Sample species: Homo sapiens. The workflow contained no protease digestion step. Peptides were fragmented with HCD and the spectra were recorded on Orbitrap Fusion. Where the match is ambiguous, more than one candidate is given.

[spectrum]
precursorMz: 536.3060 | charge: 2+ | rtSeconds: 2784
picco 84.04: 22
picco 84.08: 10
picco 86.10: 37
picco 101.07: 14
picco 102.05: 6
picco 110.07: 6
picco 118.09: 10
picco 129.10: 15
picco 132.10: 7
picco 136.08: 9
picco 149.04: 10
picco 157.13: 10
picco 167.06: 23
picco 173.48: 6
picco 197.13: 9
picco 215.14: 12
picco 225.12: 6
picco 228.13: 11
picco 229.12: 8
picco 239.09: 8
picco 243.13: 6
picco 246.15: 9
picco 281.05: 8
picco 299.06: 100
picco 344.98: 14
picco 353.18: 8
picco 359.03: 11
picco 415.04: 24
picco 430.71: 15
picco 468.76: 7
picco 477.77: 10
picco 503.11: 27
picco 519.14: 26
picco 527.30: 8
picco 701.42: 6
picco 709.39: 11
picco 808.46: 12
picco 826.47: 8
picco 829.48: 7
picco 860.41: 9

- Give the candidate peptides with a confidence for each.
  ELQEKVVQV
Est. probability: 0.99

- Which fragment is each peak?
  84.04,imm(E-H2O)
84.08,imm(K-NH3)
86.10,imm(L/I)
101.07,imm(Q)
102.05,a1
118.09,y1
215.14,a2
225.12,b2-H2O
228.13,y2-H2O
229.12,y2-NH3
243.13,b2
246.15,y2
353.18,b3-H2O
468.76,b8-H2O^2
477.77,b8^2
527.30,parent-H2O^2
701.42,y6
709.39,b6-H2O
808.46,b7-H2O
826.47,b7
829.48,y7